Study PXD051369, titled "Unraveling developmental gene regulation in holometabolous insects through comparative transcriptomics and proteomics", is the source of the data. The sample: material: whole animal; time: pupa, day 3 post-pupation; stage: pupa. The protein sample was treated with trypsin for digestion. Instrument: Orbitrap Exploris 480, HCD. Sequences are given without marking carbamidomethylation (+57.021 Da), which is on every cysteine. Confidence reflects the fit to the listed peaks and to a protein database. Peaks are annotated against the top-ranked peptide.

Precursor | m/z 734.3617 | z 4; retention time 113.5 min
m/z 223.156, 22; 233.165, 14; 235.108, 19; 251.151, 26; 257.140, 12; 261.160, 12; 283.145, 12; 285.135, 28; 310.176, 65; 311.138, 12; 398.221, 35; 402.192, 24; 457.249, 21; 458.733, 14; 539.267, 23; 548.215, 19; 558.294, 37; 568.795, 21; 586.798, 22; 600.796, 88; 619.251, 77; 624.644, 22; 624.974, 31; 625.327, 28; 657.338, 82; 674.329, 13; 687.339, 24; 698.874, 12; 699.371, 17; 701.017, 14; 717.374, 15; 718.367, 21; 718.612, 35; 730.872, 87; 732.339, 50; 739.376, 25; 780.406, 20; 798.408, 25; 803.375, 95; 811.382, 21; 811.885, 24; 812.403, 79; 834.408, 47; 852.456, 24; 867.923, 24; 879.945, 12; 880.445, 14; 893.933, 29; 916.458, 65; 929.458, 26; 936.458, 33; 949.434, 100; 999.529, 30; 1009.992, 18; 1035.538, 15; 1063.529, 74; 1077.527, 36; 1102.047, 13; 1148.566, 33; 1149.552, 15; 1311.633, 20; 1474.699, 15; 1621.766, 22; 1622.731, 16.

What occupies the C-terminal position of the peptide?
The residue is lysine (K).

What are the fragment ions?
| m/z | ion |
|---|---|
| 223.156 | HL-CO internal |
| 233.165 | LF-CO internal |
| 235.108 | YA internal |
| 251.151 | HL internal |
| 257.140 | FH-CO internal |
| 261.160 | LF internal |
| 283.145 | FY-CO internal |
| 285.135 | FH internal |
| 310.176 | y2 |
| 311.138 | FY internal |
| 398.221 | LFH internal |
| 402.192 | b7 2+ |
| 457.249 | y3 |
| 458.733 | b8 2+ |
| 539.267 | y8 2+ |
| 548.215 | b4 |
| 558.294 | y4 |
| 600.796 | b10 2+ |
| 619.251 | b5 |
| 624.644 | y14 3+ |
| 624.974 | y14 3+ isotope |
| 657.338 | b11 2+ |
| 687.339 | y5 |
| 701.017 | b17 3+ |
| 718.367 | p-CH4SO 4+ |
| 718.612 | p-CH4SO 4+ isotope |
| 730.872 | b12 2+ |
| 732.339 | b6 |
| 739.376 | b7-CH4SO |
| 803.375 | b7 |
| 811.382 | y12 2+ |
| 811.885 | y12 2+ isotope |
| 812.403 | b13 2+ |
| 834.408 | y6 |
| 852.456 | b8-CH4SO |
| 867.923 | y13 2+ |
| 893.933 | b14 2+ |
| 916.458 | b8 |
| 929.458 | b15 2+ |
| 936.458 | y14 2+ |
| 949.434 | y7 |
| 999.529 | b9-CH4SO |
| 1009.992 | y15 2+ |
| 1035.538 | a9 |
| 1063.529 | b9 |
| 1077.527 | y8 |
| 1102.047 | y17 2+ |
| 1148.566 | y9 |
| 1311.633 | y10 |
| 1474.699 | y11 |
| 1621.766 | y12 |

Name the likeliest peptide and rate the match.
{"M[Oxidation]RDEAIALFHLFYYAKDFETFYK": "firm"}

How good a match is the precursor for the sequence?
Since the calculated m/z is 734.3597, the error works out to +2.7 ppm.

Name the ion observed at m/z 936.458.
You are looking at y14 2+ at m/z 936.458, which corresponds to the last 14 residues (HLFYYAKDFETFYK), charge 2+.